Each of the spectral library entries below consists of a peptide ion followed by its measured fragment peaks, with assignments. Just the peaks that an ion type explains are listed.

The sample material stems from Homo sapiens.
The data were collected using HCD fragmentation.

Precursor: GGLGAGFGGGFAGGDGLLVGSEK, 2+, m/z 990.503
• 120.081|357 "F immonium"
• 129.102|166 "y1-18"
• 147.113|166 "y1"
• 228.135|127 "b3"
• 276.156|95 "y2"
• 285.157|142 "b4"
• 328.199|297 "a5"
• 356.193|122 "b5"
• 395.204|125 "b6-18"
• 402.200|100 "y4-18"
• 420.210|889 "y4"
• 519.279|480 "y5"
• 542.273|377 "b7-18"
• 599.297|162 "b8-18"
• 614.351|137 "y6-18"
• 632.362|411 "y6"
• 656.315|109 "b9-18"
• 802.468|563 "y8"
• 860.407|107 "b11-18"
• 917.494|135 "y9"
• 931.443|118 "b12-18"
• 949.461|191 "b12"
• 974.516|255 "y10"
• 981.482|123 "precursor-18^2"
• 1031.539|999 "y11"
• 1102.576|715 "y12"
• 1249.646|296 "y13"
• 1306.666|255 "y14"
• 1363.691|453 "y15"
• 1420.710|945 "y16"
• 1567.769|191 "y17"
• 1624.798|335 "y18"
ID confidence: fairly high

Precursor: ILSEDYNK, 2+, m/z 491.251
• 129.105|221 "y1-18"
• 130.088|29 "y1-17"
• 136.078|51 "Y immonium"
• 147.115|63 "y1"
• 199.184|686 "a2"
• 227.178|183 "b2"
• 261.159|170 "y2"
• 332.113|142 "internal SED"
• 393.143|50 "internal DYN"
• 424.224|65 "y3"
• 539.255|145 "y4"
• 755.333|999 "y6"
• 868.423|253 "y7"
ID confidence: high